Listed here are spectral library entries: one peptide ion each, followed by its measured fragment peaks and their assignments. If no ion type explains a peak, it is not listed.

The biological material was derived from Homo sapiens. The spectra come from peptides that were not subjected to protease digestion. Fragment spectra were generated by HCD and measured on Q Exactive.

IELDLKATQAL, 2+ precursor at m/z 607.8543
84.045	5	immonium E-H2O
84.081	6	immonium K-NH3
86.097	100	immonium L/I
101.071	5	immonium Q
102.055	7	immonium E
132.102	25	y1
203.141	15	y2
215.139	61	a2
243.134	79	b2
471.245	9	b4
631.378	9	y6
744.460	11	y7
841.477	11	y8-H2O
859.488	18	y8
972.573	38	y9
1012.569	6	b9
1083.611	5	b10
1084.593	5	y10-NH3
1101.617	9	y10
Match probability: 0.99

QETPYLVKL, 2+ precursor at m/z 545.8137
84.045	15	immonium E-H2O
84.081	17	immonium K-NH3
86.097	100	immonium L/I
101.071	10	a1
102.055	13	immonium E
132.102	34	y1
136.076	14	immonium Y
213.087	8	ET-H2O internal
228.171	7	VK internal
231.097	7	ET internal
241.082	8	b2-NH3
258.108	8	b2
260.197	32	y2
359.265	7	y3
366.736	17	y6²⁺
374.207	10	PYL internal
536.806	20	parent-H2O²⁺
714.345	11	b6-H2O
732.468	14	y6
813.414	12	b7-H2O
833.517	8	y7
Match probability: 0.99